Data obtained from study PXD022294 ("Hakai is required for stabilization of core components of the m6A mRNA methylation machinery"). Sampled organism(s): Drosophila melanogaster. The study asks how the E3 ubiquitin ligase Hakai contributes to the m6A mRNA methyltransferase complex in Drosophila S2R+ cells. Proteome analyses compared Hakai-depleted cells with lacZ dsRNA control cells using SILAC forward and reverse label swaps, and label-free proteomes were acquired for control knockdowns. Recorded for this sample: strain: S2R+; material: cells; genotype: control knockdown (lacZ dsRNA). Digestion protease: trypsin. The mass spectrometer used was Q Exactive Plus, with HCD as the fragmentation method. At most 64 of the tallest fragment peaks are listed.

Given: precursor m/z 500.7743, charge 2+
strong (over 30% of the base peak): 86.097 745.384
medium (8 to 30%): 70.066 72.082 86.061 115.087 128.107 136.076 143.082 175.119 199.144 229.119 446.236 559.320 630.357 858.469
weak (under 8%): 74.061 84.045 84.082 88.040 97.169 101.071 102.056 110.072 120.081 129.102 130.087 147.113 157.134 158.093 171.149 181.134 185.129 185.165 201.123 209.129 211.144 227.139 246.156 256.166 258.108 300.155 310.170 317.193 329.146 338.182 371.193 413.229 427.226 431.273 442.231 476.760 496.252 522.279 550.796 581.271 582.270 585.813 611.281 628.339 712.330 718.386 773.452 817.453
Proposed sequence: AALDALEAAR (firm)
Modifications: none
Elemental formula: C42H73N13O15
Precursor mass error: -0.9 ppm
Share of listed intensity explained: 60%
Bonds covered: 8 of 9
Measured neutral mass: 999.534 Da
Order not fixed by the main ion series: none
Fragment ions:
- 84.045: Imm-E-H2O
- 86.097: Imm-L/I
- 88.040: Imm-D
- 102.056: Imm-E
- 115.087: a2
- 143.082: b2
- 157.134: AL-CO internal
- 158.093: y1-NH3
- 175.119: y1
- 185.129: AL internal
- 201.123: LD-CO internal
- 229.119: LD internal
- 246.156: y2
- 256.166: b3
- 300.155: ALD internal
- 317.193: y3
- 371.193: b4
- 442.231: b5
- 446.236: y4
- 559.320: y5
- 630.357: y6
- 745.384: y7
- 858.469: y8
Apparently also in the isolation window: RHEVPPHVFAITDSAYR, charge 4, m/z 499.51; its peaks: y2 338.182, y4 496.252, b4 522.279, y5 611.281, y6 712.330